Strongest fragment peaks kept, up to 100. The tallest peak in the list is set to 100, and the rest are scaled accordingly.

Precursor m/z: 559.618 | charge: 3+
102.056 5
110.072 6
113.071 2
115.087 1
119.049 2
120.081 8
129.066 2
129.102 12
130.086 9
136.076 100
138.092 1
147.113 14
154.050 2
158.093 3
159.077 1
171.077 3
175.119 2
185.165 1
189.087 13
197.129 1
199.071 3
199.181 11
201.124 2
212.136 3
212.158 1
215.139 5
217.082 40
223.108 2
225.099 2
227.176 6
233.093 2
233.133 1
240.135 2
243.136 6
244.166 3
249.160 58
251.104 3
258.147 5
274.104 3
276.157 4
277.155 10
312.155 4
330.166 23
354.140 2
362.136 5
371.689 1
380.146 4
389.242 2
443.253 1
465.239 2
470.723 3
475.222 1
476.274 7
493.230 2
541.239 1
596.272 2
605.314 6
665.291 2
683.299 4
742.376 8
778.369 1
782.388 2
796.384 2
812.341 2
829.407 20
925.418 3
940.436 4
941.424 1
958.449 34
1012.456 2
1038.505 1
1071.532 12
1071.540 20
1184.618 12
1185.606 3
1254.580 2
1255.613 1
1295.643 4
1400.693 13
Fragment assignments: 102.056 is imm(E); 110.072 is imm(H); 129.102 is y1-H2O+; 130.086 is y1-NH3+; 136.076 is imm(Y); 147.113 is y1+; 189.087 is int. SE-CO; 199.071 is int. SE-H2O; 199.181 is int. LI-CO; 201.124 is int. SL; 215.139 is int. EL-CO; 217.082 is int. SE; 223.108 is int. YS-CO; 225.099 is int. SH; 227.176 is int. LI; 233.093 is int. YS-H2O; 243.136 is int. EL; 249.160 is a2+; 251.104 is int. YS; 258.147 is y2-H2O+; 276.157 is y2+; 277.155 is b2+; 312.155 is int. SEL-H2O; 330.166 is int. SEL; 354.140 is int. ESH; 362.136 is int. YSE-H2O; 371.689 is y6++; 380.146 is int. YSE; 389.242 is y3+; 443.253 is int. SELI; 465.239 is a4+; 470.723 is y8-H2O++; 475.222 is b4-H2O+; 476.274 is y4+; 493.230 is b4+; 605.314 is y5+; 742.376 is y6+; 782.388 is y13++; 829.407 is y7+; 940.436 is y8-H2O+; 941.424 is y8-NH3+; 958.449 is y8+; 1071.532 is y9+; 1184.618 is y10+; 1295.643 is y11-H2O+; 1400.693 is y12+
Matches:
1. LYSELIESHESLEK 0.99
Elemental formula: C74H117N17O27
Intensity explained: 85%
Cleavages seen: 12 of 13
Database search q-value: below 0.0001
Species: Bacillus subtilis
Neutral mass: 1675.832 Da
Order not fixed by the main ion series: S3-E4

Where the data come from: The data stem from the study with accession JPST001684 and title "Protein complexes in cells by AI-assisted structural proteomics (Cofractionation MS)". Species sampled: Bacillus subtilis subsp. subtilis str. 168. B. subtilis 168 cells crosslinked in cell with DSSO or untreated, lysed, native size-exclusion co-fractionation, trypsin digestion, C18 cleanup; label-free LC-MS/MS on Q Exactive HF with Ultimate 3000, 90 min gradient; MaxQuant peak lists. Experimental condition: strain: 168. Protein digestion was performed with trypsin.